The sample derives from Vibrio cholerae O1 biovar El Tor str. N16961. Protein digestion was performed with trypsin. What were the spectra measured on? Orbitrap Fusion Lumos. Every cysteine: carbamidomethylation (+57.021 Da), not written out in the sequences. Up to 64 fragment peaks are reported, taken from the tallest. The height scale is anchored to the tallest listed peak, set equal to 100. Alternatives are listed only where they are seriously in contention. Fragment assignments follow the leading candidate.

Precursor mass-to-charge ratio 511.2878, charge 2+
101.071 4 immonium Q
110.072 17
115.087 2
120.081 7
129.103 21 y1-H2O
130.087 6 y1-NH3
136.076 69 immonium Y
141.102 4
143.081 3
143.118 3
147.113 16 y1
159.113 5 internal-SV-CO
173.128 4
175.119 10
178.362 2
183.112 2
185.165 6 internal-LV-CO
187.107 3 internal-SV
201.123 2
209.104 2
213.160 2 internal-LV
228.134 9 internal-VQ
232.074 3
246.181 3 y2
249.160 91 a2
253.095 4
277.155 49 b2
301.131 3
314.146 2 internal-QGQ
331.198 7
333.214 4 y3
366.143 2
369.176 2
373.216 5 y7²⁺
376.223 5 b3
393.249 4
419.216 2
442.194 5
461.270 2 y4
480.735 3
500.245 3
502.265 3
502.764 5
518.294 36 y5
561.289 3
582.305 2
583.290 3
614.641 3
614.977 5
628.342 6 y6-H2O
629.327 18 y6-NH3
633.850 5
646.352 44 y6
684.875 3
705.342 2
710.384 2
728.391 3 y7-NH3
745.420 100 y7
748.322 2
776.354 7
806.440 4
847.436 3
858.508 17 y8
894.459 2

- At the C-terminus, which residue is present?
  Lysine (K)

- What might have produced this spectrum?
  YLVQGQSVK
ID confidence: firm
Other possibilities: nothing close

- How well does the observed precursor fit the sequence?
  The expected m/z is 511.2875, making the error +0.6 ppm.

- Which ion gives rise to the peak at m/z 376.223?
  That peak, m/z 376.223, is b3: the first 3 residues (YLV), charge 1+.

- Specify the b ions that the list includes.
  b2 and b3.